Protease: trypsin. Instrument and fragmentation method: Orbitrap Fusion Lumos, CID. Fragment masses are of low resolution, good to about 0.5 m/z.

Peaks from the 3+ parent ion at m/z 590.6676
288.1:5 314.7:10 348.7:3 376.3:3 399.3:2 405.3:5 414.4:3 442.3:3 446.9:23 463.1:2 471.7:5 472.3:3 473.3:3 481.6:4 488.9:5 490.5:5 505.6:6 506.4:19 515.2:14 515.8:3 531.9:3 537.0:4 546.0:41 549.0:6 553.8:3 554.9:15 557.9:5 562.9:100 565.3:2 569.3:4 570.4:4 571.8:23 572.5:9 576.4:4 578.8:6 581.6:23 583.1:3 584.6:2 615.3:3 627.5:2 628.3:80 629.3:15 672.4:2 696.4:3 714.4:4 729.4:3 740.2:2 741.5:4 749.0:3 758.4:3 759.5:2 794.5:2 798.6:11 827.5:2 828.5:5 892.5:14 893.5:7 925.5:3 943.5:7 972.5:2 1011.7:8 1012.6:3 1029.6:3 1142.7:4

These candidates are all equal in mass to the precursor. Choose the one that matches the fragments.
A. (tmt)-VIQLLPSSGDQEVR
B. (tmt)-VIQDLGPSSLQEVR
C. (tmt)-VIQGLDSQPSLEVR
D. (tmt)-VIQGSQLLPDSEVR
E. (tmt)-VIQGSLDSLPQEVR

Candidate E, (tmt)-VIQGSLDSLPQEVR.

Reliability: confident, 99%
Peaks accounted for: 314.7 -> y(5)++ | 442.3 -> b(2)+ | 506.4 -> b(8)-H2O++ | 515.2 -> b(8)++ | 562.9 -> b(9)-H2O++ | 570.4 -> b(3)+ | 571.8 -> b(9)++ | 572.5 -> y(10)++ | 627.5 -> b(4)+ | 628.3 -> y(5)+ | 629.3 -> y(5)+ 13C | 696.4 -> b(5)-H2O+ | 714.4 -> b(5)+ | 741.5 -> y(6)+ | 749.0 -> b(12)++ | 798.6 -> b(13)++ | 827.5 -> b(6)+ | 828.5 -> y(7)+ | 943.5 -> y(8)+ | 1029.6 -> b(8)+ | 1142.7 -> b(9)+